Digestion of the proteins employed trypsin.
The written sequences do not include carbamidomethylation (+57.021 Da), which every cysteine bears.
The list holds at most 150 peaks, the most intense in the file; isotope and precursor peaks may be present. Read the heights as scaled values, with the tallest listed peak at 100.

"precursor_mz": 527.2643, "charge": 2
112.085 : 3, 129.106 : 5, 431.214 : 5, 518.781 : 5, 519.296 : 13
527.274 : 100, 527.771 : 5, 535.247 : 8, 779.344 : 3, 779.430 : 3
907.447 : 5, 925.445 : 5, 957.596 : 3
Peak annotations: 519.296 y(4); 925.445 y(7) +M[+15.9949]QM; 535.247 b(4); 779.344 b(6) +PF; 907.447 b(7) +Q; 129.106 y(1)-H2O; 518.781 prec-NH3^2+; 527.274 prec^2+; 527.771 prec^2+ M+1
Candidate peptides:
- KM[+15.9949]QMPFQK (weak, 60%)
- KMQM[+15.9949]PFQK (very weak, 35%)